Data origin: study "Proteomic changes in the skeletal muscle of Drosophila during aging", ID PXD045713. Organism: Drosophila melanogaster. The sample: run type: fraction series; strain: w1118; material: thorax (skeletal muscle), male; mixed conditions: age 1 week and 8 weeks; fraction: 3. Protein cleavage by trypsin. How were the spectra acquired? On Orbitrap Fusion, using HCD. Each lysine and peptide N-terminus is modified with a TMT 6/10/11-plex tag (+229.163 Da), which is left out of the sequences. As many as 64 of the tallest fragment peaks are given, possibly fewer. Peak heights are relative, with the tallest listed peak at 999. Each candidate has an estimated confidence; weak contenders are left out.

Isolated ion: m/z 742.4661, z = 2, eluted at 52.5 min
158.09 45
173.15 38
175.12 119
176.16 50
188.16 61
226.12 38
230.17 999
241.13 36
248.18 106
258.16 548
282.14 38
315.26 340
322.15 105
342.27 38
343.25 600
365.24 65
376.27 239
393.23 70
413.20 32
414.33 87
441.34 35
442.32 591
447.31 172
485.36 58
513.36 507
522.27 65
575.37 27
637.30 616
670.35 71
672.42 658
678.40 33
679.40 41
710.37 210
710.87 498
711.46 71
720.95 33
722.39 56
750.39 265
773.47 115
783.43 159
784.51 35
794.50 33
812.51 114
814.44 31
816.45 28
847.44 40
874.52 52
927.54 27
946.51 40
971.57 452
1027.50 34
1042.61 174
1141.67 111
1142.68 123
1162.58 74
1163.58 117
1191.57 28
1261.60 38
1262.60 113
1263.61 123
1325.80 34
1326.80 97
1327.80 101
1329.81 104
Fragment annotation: y1 +K 376.27, y2 +A 447.31, y3 +Q 575.37, y4 +P 672.42, y5 +T 773.47, y6 +T 874.52, y7 +P 971.57, y8 +A 1042.61, y9 +V 1141.67, b1 +I 343.25, b2 +V 442.32, b3 +A 513.36, b5 +PT 711.46, b6 +T 812.51, b6-H2O 794.50, a1 315.26, a2 414.33, a3 485.36, a6 784.51, internal PQ 226.12, whole tag 230.17, y9 isotope 1142.68
Shortlist:
* IVAPTTPQAK (0.99)
Mods: only the fixed ones; Chemical formula: C62[13C]8H120N14[15N]2O18; Theoretical neutral mass: 1482.9176 Da; Explained intensity: 56%; Cleavages seen: 9 of 9; From protein: protein kinase C (Pkcdelta, Q9VYN1); Location: 848-857; Organism: Drosophila melanogaster; Observed mass: 1482.918 Da; Order not shown by the fragments: none